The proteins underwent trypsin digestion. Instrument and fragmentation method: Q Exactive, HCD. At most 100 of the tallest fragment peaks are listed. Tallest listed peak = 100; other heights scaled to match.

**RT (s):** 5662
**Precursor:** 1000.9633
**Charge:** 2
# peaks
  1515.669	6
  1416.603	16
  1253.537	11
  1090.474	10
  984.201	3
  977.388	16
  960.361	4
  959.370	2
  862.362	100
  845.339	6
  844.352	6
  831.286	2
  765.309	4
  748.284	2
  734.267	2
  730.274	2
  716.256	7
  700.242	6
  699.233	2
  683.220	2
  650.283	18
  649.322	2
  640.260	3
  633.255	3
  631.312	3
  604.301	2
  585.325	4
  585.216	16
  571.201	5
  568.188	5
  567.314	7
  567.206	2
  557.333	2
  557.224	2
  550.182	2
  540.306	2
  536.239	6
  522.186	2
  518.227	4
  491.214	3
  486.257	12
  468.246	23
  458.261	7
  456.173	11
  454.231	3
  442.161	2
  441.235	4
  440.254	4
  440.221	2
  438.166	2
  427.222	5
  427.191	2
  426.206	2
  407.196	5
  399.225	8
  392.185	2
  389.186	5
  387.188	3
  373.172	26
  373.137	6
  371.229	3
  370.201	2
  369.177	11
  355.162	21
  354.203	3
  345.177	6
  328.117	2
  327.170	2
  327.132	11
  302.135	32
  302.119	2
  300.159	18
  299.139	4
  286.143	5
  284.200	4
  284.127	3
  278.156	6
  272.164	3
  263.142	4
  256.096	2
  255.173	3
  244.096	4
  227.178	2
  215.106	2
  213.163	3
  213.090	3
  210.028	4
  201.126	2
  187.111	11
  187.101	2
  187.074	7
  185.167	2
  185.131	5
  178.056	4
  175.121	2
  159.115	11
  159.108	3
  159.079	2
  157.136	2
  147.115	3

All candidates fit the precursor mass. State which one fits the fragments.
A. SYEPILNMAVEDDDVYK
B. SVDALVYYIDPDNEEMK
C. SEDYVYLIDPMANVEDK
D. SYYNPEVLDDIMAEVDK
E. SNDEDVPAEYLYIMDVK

Candidate B.

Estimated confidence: high, 99%
Fragment annotation: y1 147.12 | a2 159.12 | b2 187.11 | y2 278.16 | b3-H2O 284.13 | int YY-CO 299.14 | b3 302.14 | int YY 327.13 | int DPD 328.12 | a4 345.18 | b4-H2O 355.16 | int NEE 373.14 | b4 373.17 | y3-H2O 389.19 | int YID 392.19 | int VDAL 399.23 | y3 407.20 | int VYY 426.21 | int YYI 440.22 | int DPDN 442.16 | int PDNE 456.17 | a5 458.26 | b5-H2O 468.25 | b5 486.26 | y4-H2O 518.23 | y4 536.24 | a6 557.33 | b6-H2O 567.31 | int PDNEE 585.22 | b6 585.33 | y5-NH3 633.26 | y5 650.28 | int PDNEEM 716.26 | y6-NH3 748.28 | y6 765.31 | y7-H2O 844.35 | y7-NH3 845.34 | y7 862.36 | y8-NH3 960.36 | y8 977.39 | y9 1090.47 | y10 1253.54 | y11 1416.60 | y12 1515.67